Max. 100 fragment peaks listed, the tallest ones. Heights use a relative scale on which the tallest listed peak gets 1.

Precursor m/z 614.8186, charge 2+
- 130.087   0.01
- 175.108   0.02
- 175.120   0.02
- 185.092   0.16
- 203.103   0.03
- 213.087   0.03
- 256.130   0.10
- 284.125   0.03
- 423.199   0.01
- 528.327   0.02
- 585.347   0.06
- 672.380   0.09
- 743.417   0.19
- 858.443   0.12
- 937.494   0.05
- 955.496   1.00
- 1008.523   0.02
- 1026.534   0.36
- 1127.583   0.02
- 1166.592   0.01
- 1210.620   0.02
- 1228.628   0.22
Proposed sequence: TTAPDASGPQKR (near certain, 99%)
Molecular formula: C50H85N17O19; Precursor error: +1.5 ppm; Backbone bonds with an ion: 9 of 11; Neutral mass: 1227.623 Da
Peaks accounted for:
- y9, 955.496
- y10, 1026.534
- precursor, 1228.628
- y7, 743.417
- b2-H2O, 185.092
- y8, 858.443
- b3-H2O, 256.130
- y6, 672.380
- y5, 585.347
- y9-H2O, 937.494
- int PD, 213.087
- b2, 203.103
- int APD, 284.125
- y11, 1127.583
- y4, 528.327
- y1, 175.120
- y10-H2O, 1008.523
- a2, 175.108

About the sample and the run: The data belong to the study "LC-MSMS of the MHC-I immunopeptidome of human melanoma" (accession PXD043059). The sample comes from Homo sapiens. Conditions of this sample: extract: MHC class I immunoprecipitated peptides. There was no protease digestion in this experiment. Acquisition instrument: orbitrap.